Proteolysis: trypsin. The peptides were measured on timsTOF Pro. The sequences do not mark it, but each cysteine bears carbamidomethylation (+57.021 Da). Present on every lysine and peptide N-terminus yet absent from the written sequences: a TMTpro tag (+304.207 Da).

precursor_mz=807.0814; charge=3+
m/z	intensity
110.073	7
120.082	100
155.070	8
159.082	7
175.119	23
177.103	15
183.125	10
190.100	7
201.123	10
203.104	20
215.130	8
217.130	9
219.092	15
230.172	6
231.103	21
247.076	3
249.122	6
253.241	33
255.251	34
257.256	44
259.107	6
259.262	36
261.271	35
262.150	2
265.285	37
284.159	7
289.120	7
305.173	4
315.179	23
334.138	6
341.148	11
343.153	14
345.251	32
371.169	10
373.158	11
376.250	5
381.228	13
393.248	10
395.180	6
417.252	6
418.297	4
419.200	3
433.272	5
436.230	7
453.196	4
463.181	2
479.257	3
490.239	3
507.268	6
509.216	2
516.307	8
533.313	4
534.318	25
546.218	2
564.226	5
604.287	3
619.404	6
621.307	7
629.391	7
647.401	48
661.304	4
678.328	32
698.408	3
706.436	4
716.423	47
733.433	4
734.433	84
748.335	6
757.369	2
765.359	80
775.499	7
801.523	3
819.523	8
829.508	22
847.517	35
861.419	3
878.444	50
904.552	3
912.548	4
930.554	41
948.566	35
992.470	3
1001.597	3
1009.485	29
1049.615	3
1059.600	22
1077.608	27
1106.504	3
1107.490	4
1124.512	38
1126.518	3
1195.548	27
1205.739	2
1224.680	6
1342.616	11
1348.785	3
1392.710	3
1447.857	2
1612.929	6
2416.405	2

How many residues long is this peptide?
A total of 21 residues.

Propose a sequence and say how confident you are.
AGTLSITEFADMLSGNAGGFR [99%]

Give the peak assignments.
y1 175.119
y4 436.230
y5 507.268
y6 621.307
y7 678.328
y8 765.359
y9 878.444
y10 1009.485
y11 1124.512
y12 1195.548
y13 1342.616
b1 376.250
b2 433.272
b3 534.318
b4 647.401
b5 734.433
b6 847.517
b7 948.566
b8 1077.608
b9 1224.680
y4-NH3 419.200
y5-NH3 490.239
y6-NH3 604.287
y7-NH3 661.304
y8-NH3 748.335
y9-NH3 861.419
y11-H2O 1106.504
y11-NH3 1107.490
b3-H2O 516.307
b4-H2O 629.391
b5-H2O 716.423
b6-H2O 829.508
b7-H2O 930.554
b8-H2O 1059.600
a4 619.404
a5 706.436
a6 819.523
a8 1049.615
int. LS 201.123
int. DM 247.076
int. FAD 334.138
int. EFAD 463.181
F immonium 120.082